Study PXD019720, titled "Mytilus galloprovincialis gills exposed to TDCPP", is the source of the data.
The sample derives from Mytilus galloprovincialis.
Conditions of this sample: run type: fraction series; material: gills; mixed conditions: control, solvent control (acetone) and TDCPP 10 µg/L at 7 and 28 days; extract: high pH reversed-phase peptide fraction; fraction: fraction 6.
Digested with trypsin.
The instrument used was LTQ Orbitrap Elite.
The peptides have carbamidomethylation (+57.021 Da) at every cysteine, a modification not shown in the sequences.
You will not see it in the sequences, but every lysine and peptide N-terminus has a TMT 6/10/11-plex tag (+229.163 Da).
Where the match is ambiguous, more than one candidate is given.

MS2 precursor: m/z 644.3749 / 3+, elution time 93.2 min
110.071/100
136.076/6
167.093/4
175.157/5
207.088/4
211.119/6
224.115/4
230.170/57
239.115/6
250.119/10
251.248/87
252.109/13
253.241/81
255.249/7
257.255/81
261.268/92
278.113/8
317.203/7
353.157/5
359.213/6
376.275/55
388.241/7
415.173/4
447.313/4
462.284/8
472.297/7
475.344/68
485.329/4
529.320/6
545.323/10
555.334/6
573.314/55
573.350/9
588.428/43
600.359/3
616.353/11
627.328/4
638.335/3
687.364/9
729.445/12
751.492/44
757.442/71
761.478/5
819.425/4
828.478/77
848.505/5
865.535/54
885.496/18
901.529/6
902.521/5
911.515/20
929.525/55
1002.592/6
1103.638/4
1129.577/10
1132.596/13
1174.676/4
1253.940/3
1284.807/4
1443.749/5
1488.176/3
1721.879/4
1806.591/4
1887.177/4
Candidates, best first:
  SAGQALATHNYIVK	0.99
Precursor mass error: -0.7 ppm; Explained intensity: 61%; Bonds covered: 11 of 13; Stretches of unproven order: G3-Q4, A5-L6
Marked peaks:
  110.071 Imm-H
  136.076 Imm-Y
  211.119 int. TH-CO
  224.115 int. HN-CO
  230.170 intact tag
  239.115 int. TH
  250.119 int. NY-CO
  252.109 int. HN
  278.113 int. NY
  317.203 b1+
  353.157 int. THN
  376.275 y1+
  388.241 b2+
  415.173 int. HNY
  475.344 y2+
  545.323 a4+
  573.314 b4+
  588.428 y3+
  627.328 b5-NH3+
  729.445 a6+
  751.492 y4+
  757.442 b6+
  828.478 b7+
  848.505 y5-NH3+
  865.535 y5+
  901.529 a8+
  911.515 b8-H2O+
  929.525 b8+
  1002.592 y6+
  1103.638 y7+
  1174.676 y8+